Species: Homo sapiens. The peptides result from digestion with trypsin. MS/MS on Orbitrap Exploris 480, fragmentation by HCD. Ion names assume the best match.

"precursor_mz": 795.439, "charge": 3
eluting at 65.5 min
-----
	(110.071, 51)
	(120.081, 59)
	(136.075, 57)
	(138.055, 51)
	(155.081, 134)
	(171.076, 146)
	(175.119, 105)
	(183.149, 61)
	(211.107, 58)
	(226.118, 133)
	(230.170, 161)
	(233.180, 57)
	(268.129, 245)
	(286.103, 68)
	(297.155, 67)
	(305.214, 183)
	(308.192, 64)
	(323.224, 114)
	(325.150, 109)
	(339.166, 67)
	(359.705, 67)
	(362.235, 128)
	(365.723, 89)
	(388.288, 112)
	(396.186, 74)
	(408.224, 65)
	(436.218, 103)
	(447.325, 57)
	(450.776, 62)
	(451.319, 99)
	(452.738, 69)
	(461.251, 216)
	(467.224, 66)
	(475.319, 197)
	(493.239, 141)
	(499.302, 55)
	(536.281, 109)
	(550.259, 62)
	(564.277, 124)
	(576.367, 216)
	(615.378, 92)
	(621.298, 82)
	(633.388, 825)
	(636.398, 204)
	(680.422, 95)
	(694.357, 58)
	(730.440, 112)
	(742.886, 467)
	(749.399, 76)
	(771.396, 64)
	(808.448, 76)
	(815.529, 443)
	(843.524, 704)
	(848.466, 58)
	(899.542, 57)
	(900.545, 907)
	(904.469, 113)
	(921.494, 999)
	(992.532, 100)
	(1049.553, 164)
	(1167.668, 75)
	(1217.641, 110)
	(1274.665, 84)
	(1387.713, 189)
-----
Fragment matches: 1387.713 -> y12, 694.357 -> y12^2, 742.886 -> y13^2, 771.396 -> y14^2, 362.235 -> b1, 475.319 -> b2, 576.367 -> b3, 633.388 -> b4, 730.440 -> b5, 843.524 -> b6, 900.545 -> b7, 749.399 -> y4-17, 615.378 -> b4-18, 447.325 -> a2, 815.529 -> a6, 226.118 -> int(GPA), 297.155 -> int(PAGA), 305.214 -> intact tag
ID: [+304.2071]-GLTGPIGPPGPAGANGEK[+304.2071]GE
Estimated confidence: 90%
Modified residues: a TMTpro tag on the N-terminus and a TMTpro tag on K18
Elemental formula: C92[13C]14H172N24[15N]4O33
Bond coverage: 8 of 19
Observed mass: 2383.295 Da